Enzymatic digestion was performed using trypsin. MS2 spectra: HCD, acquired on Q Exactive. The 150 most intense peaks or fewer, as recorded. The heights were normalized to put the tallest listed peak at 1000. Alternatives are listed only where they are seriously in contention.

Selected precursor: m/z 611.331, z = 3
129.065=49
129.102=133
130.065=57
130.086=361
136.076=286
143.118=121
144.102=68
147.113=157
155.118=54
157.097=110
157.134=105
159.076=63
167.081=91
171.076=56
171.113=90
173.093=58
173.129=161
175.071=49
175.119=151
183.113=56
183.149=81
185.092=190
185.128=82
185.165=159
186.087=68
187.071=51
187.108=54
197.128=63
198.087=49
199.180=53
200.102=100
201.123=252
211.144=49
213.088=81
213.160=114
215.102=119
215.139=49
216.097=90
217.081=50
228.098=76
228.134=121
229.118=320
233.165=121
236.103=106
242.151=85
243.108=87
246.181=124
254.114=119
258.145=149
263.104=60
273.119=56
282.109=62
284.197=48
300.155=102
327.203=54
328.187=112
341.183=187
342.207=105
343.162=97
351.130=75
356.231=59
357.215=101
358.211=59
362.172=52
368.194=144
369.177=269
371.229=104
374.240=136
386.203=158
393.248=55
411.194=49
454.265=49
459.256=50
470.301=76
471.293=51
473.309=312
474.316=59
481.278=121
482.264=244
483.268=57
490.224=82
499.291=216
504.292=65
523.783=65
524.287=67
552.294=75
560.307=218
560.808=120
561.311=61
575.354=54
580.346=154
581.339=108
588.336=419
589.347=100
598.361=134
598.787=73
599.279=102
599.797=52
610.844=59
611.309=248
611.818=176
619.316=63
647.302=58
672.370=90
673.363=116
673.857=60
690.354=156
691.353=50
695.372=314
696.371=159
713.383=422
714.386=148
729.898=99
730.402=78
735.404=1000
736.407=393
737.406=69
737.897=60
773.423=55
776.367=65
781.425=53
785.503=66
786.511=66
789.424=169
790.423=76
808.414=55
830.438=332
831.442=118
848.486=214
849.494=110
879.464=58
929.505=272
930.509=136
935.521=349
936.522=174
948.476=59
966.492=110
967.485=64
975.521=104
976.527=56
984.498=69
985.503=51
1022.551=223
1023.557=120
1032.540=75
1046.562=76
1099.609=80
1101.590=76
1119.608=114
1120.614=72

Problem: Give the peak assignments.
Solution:
- 147.113: y1
- 246.181: y2
- 374.240: y3
- 473.309: y4
- 588.336: y5
- 735.404: y6
- 848.486: y7
- 935.521: y8
- 1022.551: y9
- 1119.608: y10
- 560.307: y10^2
- 773.423: y14^2
- 386.203: b4
- 499.291: b5
- 598.361: b6
- 713.383: b7
- 984.498: b10
- 129.102: y1-H2O
- 130.086: y1-NH3
- 356.231: y3-H2O
- 357.215: y3-NH3
- 459.256: y8-H2O^2
- 1101.590: y10-H2O
- 213.088: b2-NH3
- 369.177: b4-NH3
- 481.278: b5-H2O
- 482.264: b5-NH3
- 580.346: b6-H2O
- 695.372: b7-H2O
- 879.464: b9-H2O
- 966.492: b10-H2O
- 358.211: a4
- 471.293: a5
- 157.097: GV internal
- 159.076: TG internal
- 167.081: PS-H2O internal
- 173.129: SL-CO internal
- 175.071: SS internal
- 183.113: SL-H2O internal
- 185.092: PS internal
- 185.165: VL-CO internal
- 187.108: VD-CO internal
- 201.123: SL internal
- 213.160: VL internal
- 215.102: VD internal
- 228.134: VQ internal
- 258.145: TGV internal
- 263.104: FD internal
- 327.203: VQV internal
- 328.187: LVD internal
- 343.162: DVQ internal
- 362.172: FDV internal
- 371.229: TGVL internal
- 490.224: FDVQ internal
- 647.302: PSSLFD internal
- 474.316: y4+i
- 483.268: b5-NH3+i
- 560.808: y10^2+i
- 561.311: y10^2+2i
- 581.339: b6-H2O+i
- 589.347: y5+i
- 696.371: b7-H2O+i
- 714.386: b7+i
- 736.407: y6+i
- 737.406: y6+2i
- 849.494: y7+i
- 936.522: y8+i
- 967.485: b10-H2O+i
- 985.503: b10+i
- 1023.557: y9+i
- 1120.614: y10+i

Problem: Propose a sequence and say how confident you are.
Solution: QTGVLVDPSSLFDVQVK (prob. 99%)

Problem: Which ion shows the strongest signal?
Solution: Peak at m/z 735.404, assigned y6: the last 6 residues (FDVQVK), charge 1+.

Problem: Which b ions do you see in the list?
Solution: b4, b5, b6, b7 and b10.